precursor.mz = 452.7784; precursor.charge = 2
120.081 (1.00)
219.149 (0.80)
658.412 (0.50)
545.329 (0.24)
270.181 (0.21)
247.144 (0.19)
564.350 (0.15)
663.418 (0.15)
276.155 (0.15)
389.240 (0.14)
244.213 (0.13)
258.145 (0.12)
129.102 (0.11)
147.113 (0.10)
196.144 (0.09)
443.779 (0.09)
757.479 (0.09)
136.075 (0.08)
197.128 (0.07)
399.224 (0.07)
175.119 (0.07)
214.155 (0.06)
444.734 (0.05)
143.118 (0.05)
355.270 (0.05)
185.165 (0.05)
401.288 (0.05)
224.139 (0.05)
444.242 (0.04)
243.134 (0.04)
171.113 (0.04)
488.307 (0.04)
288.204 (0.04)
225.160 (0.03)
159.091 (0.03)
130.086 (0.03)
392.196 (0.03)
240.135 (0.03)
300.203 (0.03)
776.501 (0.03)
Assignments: y1 +K = 147.113; y2 +E = 276.155; y3 +I = 389.240; y4 +V = 488.307; y5 +G = 545.329; y6 +I = 658.412; y7 +V = 757.479; b2 +FV = 247.144; y1-H2O = 129.102; y1-NH3 = 130.086; y2-H2O = 258.145; a2 = 219.149; internal IG-CO = 143.118; internal IG = 171.113; internal IE = 243.134; internal VIG = 270.181; internal GVIE = 399.224; immonium F = 120.081
Leading candidate: FVIGVIEK (confident)
Mods: none; Chemical formula: C44H73N9O11; Precursor error: -0.8 ppm; Share of listed intensity explained: 73%; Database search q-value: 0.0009; Protein: V-type proton ATPase subunit a (EHI_074020, C4M2Z1); Position in protein: 158-165; Taxon: Entamoeba histolytica

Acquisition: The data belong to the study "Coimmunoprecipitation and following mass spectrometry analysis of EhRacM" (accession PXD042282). This one is from Entamoeba histolytica HM-1:IMSS. Sample conditions: strain: HM-1:IMSS; material: trophozoites; genotype: empty vector (pEhEx-HA mock); treatment: DSP crosslinking; medium: BIS medium; extract: anti-HA co-immunoprecipitation eluate. Proteolytic enzyme: trypsin. Note that the instrument was Orbitrap Fusion Lumos.